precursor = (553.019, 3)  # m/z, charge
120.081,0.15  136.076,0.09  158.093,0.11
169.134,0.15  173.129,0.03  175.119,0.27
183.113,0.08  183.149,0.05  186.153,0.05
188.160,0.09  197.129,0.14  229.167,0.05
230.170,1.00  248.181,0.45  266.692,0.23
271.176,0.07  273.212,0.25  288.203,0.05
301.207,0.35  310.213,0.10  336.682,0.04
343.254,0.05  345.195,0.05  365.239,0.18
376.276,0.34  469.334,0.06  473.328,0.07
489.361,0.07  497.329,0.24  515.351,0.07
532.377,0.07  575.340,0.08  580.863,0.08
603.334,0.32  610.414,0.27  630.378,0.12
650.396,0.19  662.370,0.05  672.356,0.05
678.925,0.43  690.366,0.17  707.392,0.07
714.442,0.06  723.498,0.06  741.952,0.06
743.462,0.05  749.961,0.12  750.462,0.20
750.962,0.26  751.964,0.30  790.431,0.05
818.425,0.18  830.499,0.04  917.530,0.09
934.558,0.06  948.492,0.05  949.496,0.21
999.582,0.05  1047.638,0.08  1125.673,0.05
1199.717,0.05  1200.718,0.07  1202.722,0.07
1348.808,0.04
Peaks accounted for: 230.17 intact tag | 266.69 y2^2+ | 273.21 a1 | 301.21 b1 | 310.21 int. PVL | 376.28 y1 | 469.33 a3 | 497.33 b3 | 515.35 y2-NH3 | 532.38 y2 | 580.86 y8^2+ | 610.41 b4 | 630.38 y3-NH3 | 678.93 y10^2+ | 723.50 b5 | 743.46 y4-NH3 | 830.50 y5-NH3 | 917.53 y6-NH3 | 934.56 y6 | 1047.64 y7 | 1125.67 b9
Putative peptide: [+229.1629]-APVLLSSLDRK[+229.1629] (prob. 0.99)
Molecular formula: C69[13C]8H135N17[15N]2O20
Calculated monoisotopic mass: 1656.0340 Da
Backbone bonds with an ion: 6 of 10

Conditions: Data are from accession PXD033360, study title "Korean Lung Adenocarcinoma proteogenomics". Organism(s): Homo sapiens. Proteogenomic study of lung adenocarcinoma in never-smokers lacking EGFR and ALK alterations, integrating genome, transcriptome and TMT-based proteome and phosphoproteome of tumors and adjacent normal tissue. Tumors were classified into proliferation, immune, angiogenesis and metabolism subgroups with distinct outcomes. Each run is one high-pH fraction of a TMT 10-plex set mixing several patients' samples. Sample conditions: material: lung tissue; clinical group: never-smoker lung adenocarcinoma without EGFR or ALK alteration; extract: tryptic peptides, high-pH reversed-phase fraction, global proteome; fraction: 24. Proteolysis was carried out with trypsin. Mass spectrometer: Q Exactive. Fragmentation method: HCD.